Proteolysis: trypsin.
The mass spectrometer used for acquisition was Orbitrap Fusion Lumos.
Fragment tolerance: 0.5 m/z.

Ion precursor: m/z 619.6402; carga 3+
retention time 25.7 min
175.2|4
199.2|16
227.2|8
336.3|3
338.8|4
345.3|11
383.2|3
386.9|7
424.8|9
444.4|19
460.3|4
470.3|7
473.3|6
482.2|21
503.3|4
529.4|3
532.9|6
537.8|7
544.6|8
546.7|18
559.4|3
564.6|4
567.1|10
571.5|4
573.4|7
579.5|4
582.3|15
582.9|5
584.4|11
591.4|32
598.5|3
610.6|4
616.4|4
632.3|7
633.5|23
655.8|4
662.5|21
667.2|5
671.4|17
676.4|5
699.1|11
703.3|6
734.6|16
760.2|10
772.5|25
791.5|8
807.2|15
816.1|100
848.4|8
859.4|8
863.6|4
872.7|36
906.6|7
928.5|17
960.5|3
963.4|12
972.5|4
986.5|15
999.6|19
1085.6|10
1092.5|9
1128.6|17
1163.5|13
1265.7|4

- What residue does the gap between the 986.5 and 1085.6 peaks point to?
  That is a gap of 99.1, so it matches valine (V) (residue mass 99.1).

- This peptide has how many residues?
  17 residues.

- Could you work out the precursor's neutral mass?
  1855.899 Da. Working: subtract the proton mass 1.00728 from the m/z, then multiply by 3.

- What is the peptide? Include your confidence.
  ILYAMHEAGVTSNSAHR (secure)

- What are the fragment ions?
  175.2: y1+, 383.2: y3+, 470.3: y4+, 584.4: y5+, 671.4: y6+, 336.3: y6++, 772.5: y7+, 386.9: y7++, 928.5: y9+, 999.6: y10+, 1128.6: y11+, 1265.7: y12+, 633.5: y12++, 699.1: y13++, 734.6: y14++, 816.1: y15++, 544.6: y15+++, 872.7: y16++, 582.3: y16+++, 227.2: b2+, 986.5: b9+, 1085.6: b10+, 807.2: y15-H2O++, 863.6: y16-H2O++, 199.2: a2+

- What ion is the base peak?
  Identity of m/z 816.1: y15++ - the last 15 residues (YAMHEAGVTSNSAHR), charge 2+.

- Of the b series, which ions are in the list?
  b2, b9 and b10.